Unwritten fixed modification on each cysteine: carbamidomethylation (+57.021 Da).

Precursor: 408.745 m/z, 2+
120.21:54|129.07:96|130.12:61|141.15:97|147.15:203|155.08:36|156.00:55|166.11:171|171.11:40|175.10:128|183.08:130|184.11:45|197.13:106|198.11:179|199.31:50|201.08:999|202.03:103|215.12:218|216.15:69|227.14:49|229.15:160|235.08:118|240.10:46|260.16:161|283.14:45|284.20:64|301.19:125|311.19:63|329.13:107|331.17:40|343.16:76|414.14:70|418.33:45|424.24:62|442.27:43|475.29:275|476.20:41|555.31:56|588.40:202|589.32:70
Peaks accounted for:
- 129.07: y1-H2O
- 147.15: y1
- 201.08: a2
- 229.15: b2
- 260.16: y2
- 331.17: y3
- 418.33: y4
- 475.29: y5
- 476.20: y5+i
- 588.40: y6
- 589.32: y6+i
Match: DLIGSALK, probability 99%
Mods: none | Formula: C36H65N9O12 | Calculated mass: 815.4753 Da | Intensity explained: 48% | Cleavages seen: 6 of 7 | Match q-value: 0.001 | Stretches of unproven order: D1-L2

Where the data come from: The sample comes from Mycolicibacterium smegmatis. The sample: material: whole cells; medium: Middlebrook 7H9; time: mid-exponential phase (OD600 0.8); genotype: nagA deletion mutant. Digestion of the proteins employed trypsin. Note that the instrument was Orbitrap Fusion. MS2 resolution: low (0.5 m/z tolerance).